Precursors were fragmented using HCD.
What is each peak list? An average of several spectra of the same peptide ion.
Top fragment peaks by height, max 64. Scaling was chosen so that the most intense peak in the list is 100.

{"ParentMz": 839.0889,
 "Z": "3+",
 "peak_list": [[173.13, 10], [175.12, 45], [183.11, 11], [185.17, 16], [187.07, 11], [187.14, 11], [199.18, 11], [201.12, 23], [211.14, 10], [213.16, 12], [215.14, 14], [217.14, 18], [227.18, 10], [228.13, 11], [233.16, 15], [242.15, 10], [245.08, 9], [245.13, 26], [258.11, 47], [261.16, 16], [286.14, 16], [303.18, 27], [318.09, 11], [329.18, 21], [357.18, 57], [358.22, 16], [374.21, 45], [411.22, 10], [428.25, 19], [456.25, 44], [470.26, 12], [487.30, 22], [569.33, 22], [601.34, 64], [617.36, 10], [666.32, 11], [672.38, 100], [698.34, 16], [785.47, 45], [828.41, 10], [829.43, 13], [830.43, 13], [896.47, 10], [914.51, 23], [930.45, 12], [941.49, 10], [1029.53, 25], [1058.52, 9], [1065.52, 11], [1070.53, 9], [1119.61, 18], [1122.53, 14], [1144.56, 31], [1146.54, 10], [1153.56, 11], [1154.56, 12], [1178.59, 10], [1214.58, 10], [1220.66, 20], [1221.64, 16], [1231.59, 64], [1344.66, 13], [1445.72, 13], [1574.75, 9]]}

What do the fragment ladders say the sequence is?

The precursor is at m/z 839.0889, its charge is 3+, and its neutral mass is 2514.245 Da.

The y series is read from the C-terminus and starts from water plus a proton (19.018):
y1 175.12: +156.10 = R
y2 303.18: +128.06 = Q
y3 374.21: +71.03 = A
y4 487.30: +113.09 = L/I
y5 601.34: +114.04 = N
y6 672.38: +71.04 = A
y7 785.47: +113.09 = L/I
y8 914.51: +129.04 = E
y9 1029.53: +115.02 = D
y10 1144.56: +115.03 = D
y11 1231.59: +87.03 = S
y12 1344.66: +113.07 = L/I
y13 1445.72: +101.06 = T
y14 1574.75: +129.03 = E
Final y -> MH+: 940.50 = an unresolved gap

b ladder as read from the N-terminus, with a proton (1.007) as the base:
b? 258.11: +257.10 = possibly A + W, or E + Q
b? 357.18: +99.07 = V
b? 456.25: +99.07 = V
b? 569.33: +113.08 = L/I
b? 828.41: +259.08 = possibly M + Q
b? 941.49: +113.08 = L/I
b? 1070.53: +129.04 = E

Reading, N- to C-terminus: {257.10}VVL{259.08}LETLSDDELANLAQR (unresolved stretches are given as masses). I and L are not distinguished.

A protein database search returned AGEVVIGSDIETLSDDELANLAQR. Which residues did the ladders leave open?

257.10 Da is AGE, whose residues add up to 257.101.
259.08 Da is GSD, whose residues add up to 259.080.
Calculated mass 2514.245 Da; observed 2514.245 Da.

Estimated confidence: very high, 99%
Explained peaks:
173.13 internal-LS-CO
175.12 y1
183.11 internal-LS-H2O
185.17 internal-VI-CO
187.07 internal-GE
187.14 internal-TL-CO
201.12 internal-LS
213.16 internal-VI
215.14 internal-TL
228.13 internal-NL
245.08 internal-DE
258.11 b3
286.14 internal-GEV
303.18 y2
318.09 internal-SDD
329.18 a4
357.18 b4
374.21 y3
428.25 a5
456.25 b5
487.30 y4
569.33 b6
601.34 y5
672.38 y6
785.47 y7
828.41 b9
914.51 y8
941.49 b10
1029.53 y9
1070.53 b11
1144.56 y10
1153.56 b12-H2O
1154.56 b12-H2O 13C
1231.59 y11
1344.66 y12
1445.72 y13
1574.75 y14